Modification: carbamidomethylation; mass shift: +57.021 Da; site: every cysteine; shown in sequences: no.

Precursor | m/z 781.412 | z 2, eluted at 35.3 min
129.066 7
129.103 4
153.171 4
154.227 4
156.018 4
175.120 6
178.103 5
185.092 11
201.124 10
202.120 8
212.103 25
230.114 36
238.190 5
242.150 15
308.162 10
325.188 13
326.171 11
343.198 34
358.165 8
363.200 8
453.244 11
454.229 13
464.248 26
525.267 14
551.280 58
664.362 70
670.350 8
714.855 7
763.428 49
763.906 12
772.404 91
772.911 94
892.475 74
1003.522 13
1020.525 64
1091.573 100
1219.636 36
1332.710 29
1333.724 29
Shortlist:
1. QTLQAQEVLSTTSR, very strong
Modifications: none
Elemental formula: C64H112N20O25
Matched intensity: 91%
Observed mass: 1560.809 Da
Order not shown by the fragments: Q1-T2, T12-S13
Assigned peaks: 175.120: y1; 201.124: int(LS); 202.120: a2; 212.103: b2-H2O; 230.114: b2; 242.150: int(LQ); 325.188: b3-H2O; 326.171: b3-NH3; 343.198: b3; 363.200: y3; 453.244: b4-H2O; 454.229: b4-NH3; 464.248: y4; 525.267: b5-NH3; 551.280: y5; 664.362: y6; 670.350: b6; 763.428: y7; 772.404: prec-H2O(2+); 772.911: prec-NH3(2+); 892.475: y8; 1020.525: y9; 1091.573: y10; 1219.636: y11; 1332.710: y12; 1333.724: y12+i

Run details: Biological source: Homo sapiens. Precursors were fragmented using HCD.